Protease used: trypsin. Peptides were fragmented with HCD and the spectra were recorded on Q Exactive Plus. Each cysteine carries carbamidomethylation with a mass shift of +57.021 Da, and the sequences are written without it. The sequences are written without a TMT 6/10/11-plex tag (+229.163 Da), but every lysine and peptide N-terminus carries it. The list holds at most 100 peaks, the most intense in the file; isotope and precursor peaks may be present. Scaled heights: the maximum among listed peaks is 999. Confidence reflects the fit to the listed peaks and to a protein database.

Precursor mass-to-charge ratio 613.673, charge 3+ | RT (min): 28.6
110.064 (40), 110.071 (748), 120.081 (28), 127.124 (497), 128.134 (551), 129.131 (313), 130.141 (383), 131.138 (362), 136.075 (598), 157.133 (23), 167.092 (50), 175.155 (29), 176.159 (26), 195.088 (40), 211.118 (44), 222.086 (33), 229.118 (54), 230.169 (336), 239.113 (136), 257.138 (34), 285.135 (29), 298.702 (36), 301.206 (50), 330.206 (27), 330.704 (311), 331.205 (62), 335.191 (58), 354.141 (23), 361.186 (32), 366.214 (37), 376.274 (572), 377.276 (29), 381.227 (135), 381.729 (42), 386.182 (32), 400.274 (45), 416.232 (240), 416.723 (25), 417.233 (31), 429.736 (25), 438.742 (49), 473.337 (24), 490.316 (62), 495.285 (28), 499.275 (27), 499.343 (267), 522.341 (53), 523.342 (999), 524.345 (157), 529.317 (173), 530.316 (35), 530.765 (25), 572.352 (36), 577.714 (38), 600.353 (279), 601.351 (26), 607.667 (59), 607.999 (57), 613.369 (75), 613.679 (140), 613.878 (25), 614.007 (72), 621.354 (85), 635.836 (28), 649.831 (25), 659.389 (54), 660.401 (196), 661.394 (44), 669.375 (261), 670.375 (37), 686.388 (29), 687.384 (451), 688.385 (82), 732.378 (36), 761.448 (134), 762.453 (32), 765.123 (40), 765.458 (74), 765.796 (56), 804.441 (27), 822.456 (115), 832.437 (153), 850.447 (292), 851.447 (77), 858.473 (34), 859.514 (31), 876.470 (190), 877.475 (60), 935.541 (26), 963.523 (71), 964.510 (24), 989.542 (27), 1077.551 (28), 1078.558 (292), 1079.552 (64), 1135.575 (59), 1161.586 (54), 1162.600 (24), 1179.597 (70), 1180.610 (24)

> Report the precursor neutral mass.
Taking the proton mass 1.00728 off the m/z and then multiplying by 3 gives 1837.997 Da.

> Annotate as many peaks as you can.
y1 +K (376.274); y2 +F (523.342); y3 +H (660.401); y3^2 (330.704); y4 +T (761.448); y4^2 (381.227); y5 +D (876.470); y5^2 (438.742); y6^2 +I (495.285); b1 +A (301.206); b2 +D (416.232); b3 +L (529.317); b4 +A (600.353); b5 +S (687.384); b6 +Y (850.447); b7 +I (963.523); b8 +D (1078.558); b9 +T (1179.597); y5-H2O^2 (429.736); b5-H2O (669.375); b6-H2O (832.437); b9-H2O (1161.586); b10-H2O^2 (649.831); a5 (659.389); a6 (822.456); a7 (935.541); prec-H2O^3 (607.667); internal-TH-CO (211.118); internal-DL (229.118); internal-TH (239.113); internal-HF-CO (257.138); internal-HF (285.135); internal-DTH (354.141); internal-THF (386.182); imm. H (110.071); imm. F (120.081); imm. Y (136.075); whole tag (230.169); reporter (127.124); reporter (128.134); reporter (129.131); reporter (130.141); reporter (131.138); y3^2 isotope (331.205); y1 isotope (377.276); y4^2 isotope (381.729); b2 isotope (417.233); y2 isotope (524.345); b3 isotope (530.316); b4 isotope (601.351); prec-H2O^3 isotope (607.999); b5-H2O isotope (670.375); b5 isotope (688.385); y4 isotope (762.453); b6 isotope (851.447); y5 isotope (877.475); b9 isotope (1180.610)

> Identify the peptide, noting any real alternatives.
ADLASYIDTHFK
Match probability: 99%

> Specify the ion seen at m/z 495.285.
m/z 495.285 is assigned as y6^2, that is, the last 6 residues (IDTHFK), charge 2+.

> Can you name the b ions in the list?
b1, b2, b3, b4, b5, b6, b7, b8 and b9.

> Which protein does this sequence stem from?
Cytochrome b-c1 complex subunit 1, mitochondrial (UQCRC1, A0A8V1A3B4), residues 241 to 252 (other genes whose proteins hold it: 1).